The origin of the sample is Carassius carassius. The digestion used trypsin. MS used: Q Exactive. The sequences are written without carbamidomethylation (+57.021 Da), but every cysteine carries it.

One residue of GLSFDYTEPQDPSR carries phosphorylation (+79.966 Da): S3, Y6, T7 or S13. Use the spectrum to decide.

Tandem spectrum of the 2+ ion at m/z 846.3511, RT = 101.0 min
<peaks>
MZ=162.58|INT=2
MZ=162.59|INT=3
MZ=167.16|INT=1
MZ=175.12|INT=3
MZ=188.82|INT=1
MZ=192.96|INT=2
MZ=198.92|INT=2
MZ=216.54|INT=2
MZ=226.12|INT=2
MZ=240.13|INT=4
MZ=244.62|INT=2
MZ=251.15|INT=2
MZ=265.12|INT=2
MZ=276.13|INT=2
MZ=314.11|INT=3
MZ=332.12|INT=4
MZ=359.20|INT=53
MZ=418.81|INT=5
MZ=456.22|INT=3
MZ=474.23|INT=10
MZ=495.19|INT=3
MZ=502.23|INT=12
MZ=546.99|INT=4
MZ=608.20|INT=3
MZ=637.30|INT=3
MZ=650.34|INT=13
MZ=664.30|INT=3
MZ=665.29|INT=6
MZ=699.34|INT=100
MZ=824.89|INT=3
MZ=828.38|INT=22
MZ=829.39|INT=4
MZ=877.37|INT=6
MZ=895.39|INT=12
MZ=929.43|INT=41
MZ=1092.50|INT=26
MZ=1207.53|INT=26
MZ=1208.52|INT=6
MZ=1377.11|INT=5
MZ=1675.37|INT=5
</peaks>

Ion evidence (y9 at 1092.50 and y10 at 1207.53) fits S3, not Y6. Modification at S3 explains y8 at 929.43, y9 at 1092.50 and y10 at 1207.53; modification at T7 does not. S3 fits y3 at 359.20, y6 at 699.34 and y8 at 929.43; the alternative, S13, fails to. With the modification at S3, the peptide reads GLS[Phospho]FDYTEPQDPSR.

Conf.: 99%
Matched peaks: 175.12 = y1 | 359.20 = y3 | 474.23 = y4 | 699.34 = y6 | 828.38 = y7 | 929.43 = y8 | 1092.50 = y9 | 1207.53 = y10 | 456.22 = y4-H2O | 240.13 = b3-H3PO4 | 502.23 = b5-H3PO4 | 665.29 = b6-H3PO4 | 895.39 = b8-H3PO4 | 226.12 = PQ internal | 265.12 = YT internal